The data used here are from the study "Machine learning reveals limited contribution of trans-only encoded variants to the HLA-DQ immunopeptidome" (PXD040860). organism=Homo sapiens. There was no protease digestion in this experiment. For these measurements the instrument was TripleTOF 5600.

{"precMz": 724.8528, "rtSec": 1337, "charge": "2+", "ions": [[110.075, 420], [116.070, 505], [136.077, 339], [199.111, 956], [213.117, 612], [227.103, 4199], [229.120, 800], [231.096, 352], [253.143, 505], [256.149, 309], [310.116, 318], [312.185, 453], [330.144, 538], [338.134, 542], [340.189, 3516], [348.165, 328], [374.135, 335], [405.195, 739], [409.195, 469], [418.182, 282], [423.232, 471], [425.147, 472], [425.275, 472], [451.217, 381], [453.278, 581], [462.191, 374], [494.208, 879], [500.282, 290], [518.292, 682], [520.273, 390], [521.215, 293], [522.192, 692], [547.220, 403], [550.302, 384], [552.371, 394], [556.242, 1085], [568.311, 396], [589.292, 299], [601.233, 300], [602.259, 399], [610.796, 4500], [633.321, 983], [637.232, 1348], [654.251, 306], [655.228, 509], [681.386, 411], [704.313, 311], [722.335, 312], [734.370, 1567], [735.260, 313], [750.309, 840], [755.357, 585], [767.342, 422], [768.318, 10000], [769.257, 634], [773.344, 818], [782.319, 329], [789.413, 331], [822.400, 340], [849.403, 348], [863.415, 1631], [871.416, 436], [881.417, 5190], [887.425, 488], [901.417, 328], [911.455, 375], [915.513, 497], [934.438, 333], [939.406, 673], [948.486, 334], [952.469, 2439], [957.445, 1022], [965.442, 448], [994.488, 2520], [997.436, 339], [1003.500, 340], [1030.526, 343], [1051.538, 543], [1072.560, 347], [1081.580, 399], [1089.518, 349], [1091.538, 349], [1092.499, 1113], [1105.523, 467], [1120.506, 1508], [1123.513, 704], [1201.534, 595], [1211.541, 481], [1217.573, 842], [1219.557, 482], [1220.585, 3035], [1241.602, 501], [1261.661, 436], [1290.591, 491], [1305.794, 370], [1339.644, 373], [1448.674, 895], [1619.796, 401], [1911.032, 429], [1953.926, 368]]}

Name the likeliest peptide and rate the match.
VEPEILPDGDHDL
Certainty: very high
Competing matches: none in contention

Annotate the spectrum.
b2+ at 229.120, int GDH at 310.116, int PEI at 340.189, int DGDH at 425.147, y5+ at 556.242, y11++ at 610.796, b6+ at 681.386, y7-H2O+ at 750.309, y7+ at 768.318, y9+ at 994.488, y10-H2O+ at 1105.523, y11+ at 1220.585

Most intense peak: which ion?
m/z 768.318 is y7+: the last 7 residues (PDGDHDL), charge 1+.

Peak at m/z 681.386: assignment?
For m/z 681.386, the assignment is b6+: the first 6 residues (VEPEIL), charge 1+.

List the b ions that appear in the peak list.
b2 and b6.